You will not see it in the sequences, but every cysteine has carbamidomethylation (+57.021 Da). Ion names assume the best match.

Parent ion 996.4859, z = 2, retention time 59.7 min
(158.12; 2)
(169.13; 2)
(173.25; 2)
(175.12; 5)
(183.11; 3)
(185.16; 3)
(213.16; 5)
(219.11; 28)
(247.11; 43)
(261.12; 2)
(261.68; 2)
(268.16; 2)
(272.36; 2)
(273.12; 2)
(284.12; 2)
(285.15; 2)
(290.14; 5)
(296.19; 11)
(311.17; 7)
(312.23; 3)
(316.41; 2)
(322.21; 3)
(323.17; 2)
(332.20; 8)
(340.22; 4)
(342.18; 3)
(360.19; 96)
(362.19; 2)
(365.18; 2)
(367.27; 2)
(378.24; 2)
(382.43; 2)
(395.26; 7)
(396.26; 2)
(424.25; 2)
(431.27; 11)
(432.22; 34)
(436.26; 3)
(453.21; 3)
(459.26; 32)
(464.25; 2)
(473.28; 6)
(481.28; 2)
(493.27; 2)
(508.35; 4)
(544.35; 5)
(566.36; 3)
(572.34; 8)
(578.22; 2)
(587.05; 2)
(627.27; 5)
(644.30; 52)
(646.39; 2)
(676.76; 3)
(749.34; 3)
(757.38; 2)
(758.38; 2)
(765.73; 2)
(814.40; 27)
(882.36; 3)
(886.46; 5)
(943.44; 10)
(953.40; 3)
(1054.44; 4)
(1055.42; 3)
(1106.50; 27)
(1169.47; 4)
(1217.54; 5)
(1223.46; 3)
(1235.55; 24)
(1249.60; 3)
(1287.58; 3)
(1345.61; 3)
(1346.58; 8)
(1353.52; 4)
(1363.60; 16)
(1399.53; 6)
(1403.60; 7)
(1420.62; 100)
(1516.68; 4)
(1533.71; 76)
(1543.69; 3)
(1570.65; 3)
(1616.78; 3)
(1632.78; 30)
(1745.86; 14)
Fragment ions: {"1420.62": "y(13)+", "360.19": "b(3)+", "1533.71": "y(14)+", "644.30": "y(6)+", "247.11": "b(2)+", "432.22": "y(4)+", "459.26": "b(4)+", "1632.78": "y(15)+", "219.11": "a(2)+", "1106.50": "y(10)+", "814.40": "y(8)+", "1235.55": "y(11)+", "1363.60": "y(12)+", "1745.86": "y(16)+", "296.19": "b(3)-CH4SO+", "431.27": "a(4)+", "943.44": "y(9)+", "572.34": "b(5)+", "1346.58": "y(12)-NH3+", "332.20": "a(3)+", "1403.60": "y(13)-NH3+", "395.26": "b(4)-CH4SO+", "627.27": "y(6)-NH3+", "213.16": "int. VL", "886.46": "b(8)+", "290.14": "y(2)+", "544.35": "a(5)+", "1217.54": "y(11)-H2O+", "1516.68": "y(14)-NH3+", "508.35": "b(5)-CH4SO+", "312.23": "int. VLV", "183.11": "b(2)-CH4SO+", "342.18": "b(3)-H2O+", "185.16": "int. VL-CO", "268.16": "int. GLP", "284.12": "int. PDA", "757.38": "y(7)+", "273.12": "y(2)-NH3+"}
Candidate sequences: {"M(ox)VLVLGQEYEGLPDAARD": "99%"}
PTMs: oxidation on M1 | Molecular formula: C86H138N22O30S | Precursor mass error: -4.9 ppm | Share of listed intensity explained: 84% | Bond coverage: 13 of 17 | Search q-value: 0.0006 | Observed mass: 1990.957 Da | Specificity: one end was not made by the enzyme

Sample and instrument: Digestion was done with trypsin. The instrument was Orbitrap Fusion Lumos, and the fragmentation method was HCD.